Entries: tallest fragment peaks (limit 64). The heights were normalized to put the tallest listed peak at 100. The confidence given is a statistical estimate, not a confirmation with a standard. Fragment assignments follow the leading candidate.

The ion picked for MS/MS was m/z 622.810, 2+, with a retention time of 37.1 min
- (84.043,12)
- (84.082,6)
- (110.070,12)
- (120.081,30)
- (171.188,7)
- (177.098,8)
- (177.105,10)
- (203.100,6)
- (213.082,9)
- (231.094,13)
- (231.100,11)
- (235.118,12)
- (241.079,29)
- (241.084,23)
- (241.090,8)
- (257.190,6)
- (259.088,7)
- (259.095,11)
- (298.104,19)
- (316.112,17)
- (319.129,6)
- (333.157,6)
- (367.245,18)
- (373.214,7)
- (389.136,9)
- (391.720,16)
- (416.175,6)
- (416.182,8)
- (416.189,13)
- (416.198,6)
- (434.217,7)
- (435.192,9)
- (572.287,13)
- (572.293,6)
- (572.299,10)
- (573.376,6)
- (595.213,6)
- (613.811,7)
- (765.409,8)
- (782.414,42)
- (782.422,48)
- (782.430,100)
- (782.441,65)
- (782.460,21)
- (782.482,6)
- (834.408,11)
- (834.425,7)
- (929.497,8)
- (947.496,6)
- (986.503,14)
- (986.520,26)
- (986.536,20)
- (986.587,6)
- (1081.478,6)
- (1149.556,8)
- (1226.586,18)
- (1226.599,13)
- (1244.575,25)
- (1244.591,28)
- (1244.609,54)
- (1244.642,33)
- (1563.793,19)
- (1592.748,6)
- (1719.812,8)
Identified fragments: 416.189 = y3; 572.293 = y4; 782.430 = y6; 391.720 = y6^2; 929.497 = y7; 986.520 = y8; 259.095 = b2; 316.112 = b3; 765.409 = y6-NH3; 241.084 = b2-H2O; 298.104 = b3-H2O; 231.100 = a2; 1244.609 = prec; 367.245 = PIR internal; 84.043 = imm E-H2O; 110.070 = imm H; 120.081 = imm F
Leading candidate: EEGFPIRPHY
Certainty: 99%
Modified residues: none | Chemical formula: C58H81N15O16 | Calculated monoisotopic mass: 1243.5986 Da | Share of listed intensity explained: 38% | Cleavages seen: 5 of 9 | Protein's organism: Homo sapiens | Neutral mass: 1243.605 Da

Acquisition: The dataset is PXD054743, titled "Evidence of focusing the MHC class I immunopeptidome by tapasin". Organism(s): Homo sapiens. Sample conditions: strain: LCL 721.220; material: B-lymphoblast cell line; genotype: HLA-B*44:02 with tapasin; extract: MHC class I immunoaffinity purified peptides, acid eluted; fraction: 6. Digestion protocol: none (no protease). Acquisition instrument: TripleTOF 5600.